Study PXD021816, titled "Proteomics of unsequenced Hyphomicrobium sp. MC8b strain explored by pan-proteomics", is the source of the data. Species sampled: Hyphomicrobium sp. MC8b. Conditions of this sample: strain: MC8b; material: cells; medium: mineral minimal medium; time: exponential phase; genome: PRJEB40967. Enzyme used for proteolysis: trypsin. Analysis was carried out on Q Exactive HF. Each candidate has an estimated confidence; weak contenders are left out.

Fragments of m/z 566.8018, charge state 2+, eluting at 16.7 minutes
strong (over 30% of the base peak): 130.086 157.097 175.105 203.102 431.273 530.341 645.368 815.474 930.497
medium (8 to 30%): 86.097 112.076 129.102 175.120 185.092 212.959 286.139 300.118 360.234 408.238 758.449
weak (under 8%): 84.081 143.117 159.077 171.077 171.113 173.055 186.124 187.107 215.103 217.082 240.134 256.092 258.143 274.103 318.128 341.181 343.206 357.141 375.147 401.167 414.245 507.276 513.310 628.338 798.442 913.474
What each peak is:
175.120,y1 +R
360.234,y3 +GK
431.273,y4 +A
530.341,y5 +V
645.368,y6 +D
758.449,y7 +I
815.474,y8 +G
408.238,y8^2
930.497,y9 +D
203.102,b2 +TT
318.128,b3 +D
375.147,b4 +G
343.206,y3-NH3
414.245,y4-NH3
513.310,y5-NH3
628.338,y6-NH3
798.442,y8-NH3
913.474,y9-NH3
507.276,y10-H2O^2
185.092,b2-H2O
300.118,b3-H2O
357.141,b4-H2O
175.105,a2
143.117,internal GI-CO
171.113,internal GI
173.055,internal DG
186.124,internal GK
187.107,internal DV-CO
215.103,internal DV
217.082,internal TD
256.092,internal TDG-H2O
274.103,internal TDG
286.139,internal DGI
401.167,internal DGID
84.081,imm. K-NH3
86.097,imm. L/I
Peptide call: TTDGIDVAGKR
Conf.: near certain
Close rivals: -
Mods: none
Molecular formula: C46H81N15O18
Backbone bonds with an ion: 8 of 10
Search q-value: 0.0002